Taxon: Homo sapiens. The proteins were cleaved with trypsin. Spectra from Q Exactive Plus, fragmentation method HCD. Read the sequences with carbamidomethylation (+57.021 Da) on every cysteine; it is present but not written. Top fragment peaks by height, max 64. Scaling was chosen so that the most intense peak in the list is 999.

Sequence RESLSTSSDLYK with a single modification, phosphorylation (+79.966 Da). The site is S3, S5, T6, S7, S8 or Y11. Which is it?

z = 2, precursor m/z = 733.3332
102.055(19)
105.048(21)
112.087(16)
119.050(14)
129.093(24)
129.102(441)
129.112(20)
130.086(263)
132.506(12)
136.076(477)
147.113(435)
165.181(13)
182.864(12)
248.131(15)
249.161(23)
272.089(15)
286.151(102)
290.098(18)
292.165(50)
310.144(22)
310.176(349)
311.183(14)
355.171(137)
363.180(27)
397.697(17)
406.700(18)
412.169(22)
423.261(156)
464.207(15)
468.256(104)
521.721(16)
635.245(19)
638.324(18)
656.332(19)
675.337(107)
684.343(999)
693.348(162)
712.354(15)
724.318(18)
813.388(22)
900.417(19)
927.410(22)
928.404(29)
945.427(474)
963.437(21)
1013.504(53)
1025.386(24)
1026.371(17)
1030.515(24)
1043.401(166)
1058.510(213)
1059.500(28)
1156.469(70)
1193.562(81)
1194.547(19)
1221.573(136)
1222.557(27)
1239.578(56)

The modified site is S3, giving RES[Phospho]LSTSSDLYK. Localization to S3 is in line with y8 at 900.417 and y9 at 1013.504; localization to S5 is not. The evidence from y7 at 813.388, y8 at 900.417 and y9 at 1013.504 fits S3 and not T6. For y7 at 813.388, y8 at 900.417 and y9 at 1013.504, S3 gives a match and placement on S7 gives none.

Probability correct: 0.99
Labelled peaks: E immonium = 102.06, R-NH3 immonium = 112.09, y1-H2O = 129.10, a1 = 129.11, y1-NH3 = 130.09, Y immonium = 136.08, y1 = 147.11, SSD-H2O internal = 272.09, b2 = 286.15, SSD internal = 290.10, y2-H2O = 292.17, y2 = 310.18, b3-H3PO4 = 355.17, b7-H2O²⁺ = 412.17, y3 = 423.26, b4-H3PO4 = 468.26, b5-H2O = 635.25, b6-H3PO4 = 656.33, parent-H3PO4²⁺ = 684.34, y6 = 712.35, parent-H2O²⁺ = 724.32, y7 = 813.39, y8 = 900.42, b9-H3PO4 = 945.43, y9 = 1013.50, b9-H2O = 1025.39, b9-NH3 = 1026.37, b9 = 1043.40, b10-H3PO4 = 1058.51, b10 = 1156.47, b11-H3PO4 = 1221.57